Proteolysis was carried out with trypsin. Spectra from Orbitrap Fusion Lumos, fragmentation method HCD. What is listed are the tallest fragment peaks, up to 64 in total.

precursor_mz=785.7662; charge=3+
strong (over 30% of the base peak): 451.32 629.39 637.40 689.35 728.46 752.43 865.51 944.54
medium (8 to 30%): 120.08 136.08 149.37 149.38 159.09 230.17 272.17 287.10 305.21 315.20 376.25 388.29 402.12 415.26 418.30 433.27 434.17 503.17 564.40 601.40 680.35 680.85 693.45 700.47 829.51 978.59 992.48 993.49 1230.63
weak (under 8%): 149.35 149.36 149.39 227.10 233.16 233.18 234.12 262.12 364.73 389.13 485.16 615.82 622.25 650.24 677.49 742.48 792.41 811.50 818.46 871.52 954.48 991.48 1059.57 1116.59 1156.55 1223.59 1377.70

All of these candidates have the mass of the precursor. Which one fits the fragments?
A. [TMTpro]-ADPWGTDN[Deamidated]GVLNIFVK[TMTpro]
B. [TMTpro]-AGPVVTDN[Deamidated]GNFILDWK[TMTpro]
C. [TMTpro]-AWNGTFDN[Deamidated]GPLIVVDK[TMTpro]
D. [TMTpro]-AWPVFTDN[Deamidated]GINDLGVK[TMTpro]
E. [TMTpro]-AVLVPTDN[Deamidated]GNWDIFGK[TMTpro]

B fits best. Matched b and y ions stand at 2 for A, 15 for B, 2 for C, 2 for D and 2 for E.

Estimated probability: 99%
Annotation:
y1 451.32
b5 728.46
y4 865.51
b4 629.39
y2 637.40
y3 752.43
b7 944.54
immonium F 120.08
immonium W 159.09
y5 978.59
b6 829.51
b2 433.27
b1 376.25
int. N[Deamidated]GN 287.10
int. DN[Deamidated]GN 402.12
cleaved tag 305.21
a4 601.40
b10 1230.63
a5 700.47
int. N[Deamidated]GNF 434.17
b2-H2O 415.26
b9 1116.59
b6-H2O 811.50
b11 1377.70
int. NF-CO 234.12
b8 1059.57
int. TDN[Deamidated]G 389.13
int. NF 262.12